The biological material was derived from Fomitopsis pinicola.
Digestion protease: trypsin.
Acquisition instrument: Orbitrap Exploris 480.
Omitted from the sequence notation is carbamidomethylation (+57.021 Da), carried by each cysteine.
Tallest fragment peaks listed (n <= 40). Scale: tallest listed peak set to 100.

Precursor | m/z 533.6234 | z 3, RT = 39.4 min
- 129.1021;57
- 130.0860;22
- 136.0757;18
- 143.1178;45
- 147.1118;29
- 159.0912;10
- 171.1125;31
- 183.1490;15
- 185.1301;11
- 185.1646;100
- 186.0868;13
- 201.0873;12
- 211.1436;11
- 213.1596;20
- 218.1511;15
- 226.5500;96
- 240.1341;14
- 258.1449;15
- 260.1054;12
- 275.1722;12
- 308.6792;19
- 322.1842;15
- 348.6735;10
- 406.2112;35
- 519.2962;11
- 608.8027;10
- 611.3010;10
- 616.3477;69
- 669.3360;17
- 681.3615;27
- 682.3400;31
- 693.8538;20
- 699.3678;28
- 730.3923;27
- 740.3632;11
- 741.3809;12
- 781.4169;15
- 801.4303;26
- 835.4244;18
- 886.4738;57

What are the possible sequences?
#1 QKELEAVANPIMQK, high, 99%

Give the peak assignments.
147.1118 is y1, 275.1722 is y2, 406.2112 is y3, 519.2962 is y4, 616.3477 is y5, 308.6792 is y5(2+), 730.3923 is y6, 801.4303 is y7, 699.3678 is b6, 129.1021 is y1-18, 130.0860 is y1-17, 258.1449 is y2-17, 240.1341 is b2-17, 611.3010 is b5-17, 681.3615 is b6-18, 682.3400 is b6-17, 781.4169 is b7-17

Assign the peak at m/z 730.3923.
The peak at m/z 730.3923 comes from y6, that is, the last 6 residues (NPIMQK), charge 1+.